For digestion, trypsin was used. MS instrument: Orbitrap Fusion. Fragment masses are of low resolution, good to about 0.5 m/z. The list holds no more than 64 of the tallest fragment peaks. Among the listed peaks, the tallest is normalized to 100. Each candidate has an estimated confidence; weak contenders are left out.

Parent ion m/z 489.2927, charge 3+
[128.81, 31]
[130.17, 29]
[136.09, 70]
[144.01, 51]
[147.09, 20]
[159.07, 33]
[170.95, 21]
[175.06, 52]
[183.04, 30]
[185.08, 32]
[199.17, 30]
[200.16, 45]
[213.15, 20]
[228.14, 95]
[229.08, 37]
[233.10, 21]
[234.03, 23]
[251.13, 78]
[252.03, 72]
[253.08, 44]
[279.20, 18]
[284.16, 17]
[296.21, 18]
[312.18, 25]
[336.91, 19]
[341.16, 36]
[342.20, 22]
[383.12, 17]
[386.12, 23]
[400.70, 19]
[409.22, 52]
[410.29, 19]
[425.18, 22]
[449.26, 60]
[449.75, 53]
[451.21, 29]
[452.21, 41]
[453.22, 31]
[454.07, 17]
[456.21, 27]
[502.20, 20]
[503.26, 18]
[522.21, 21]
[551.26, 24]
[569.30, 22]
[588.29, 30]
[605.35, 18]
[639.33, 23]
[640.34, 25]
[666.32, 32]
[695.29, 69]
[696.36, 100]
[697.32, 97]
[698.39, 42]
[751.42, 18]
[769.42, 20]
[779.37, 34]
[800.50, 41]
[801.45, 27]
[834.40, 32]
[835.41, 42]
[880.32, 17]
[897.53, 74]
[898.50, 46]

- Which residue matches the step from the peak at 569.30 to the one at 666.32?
  That is a gap of 97.02, so it matches proline (P) (residue mass 97.05).

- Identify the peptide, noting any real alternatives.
  * INLLDPPDVITKK 99%

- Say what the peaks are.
  147.09 = y1 +K | 588.29 = y5 | 800.50 = y7 +PD | 400.70 = y7^2 | 897.53 = y8 +P | 449.26 = y8^2 | 228.14 = b2 +IN | 341.16 = b3 +L | 569.30 = b5 +LD | 666.32 = b6 +P | 130.17 = y1-NH3 | 551.26 = b5-H2O | 200.16 = a2 | 801.45 = y7 isotope | 898.50 = y8 isotope

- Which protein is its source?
  Tryptophan--tRNA ligase (trpS, Q10VR7), residues 210 to 222.

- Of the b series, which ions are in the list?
  b2, b3, b5 and b6.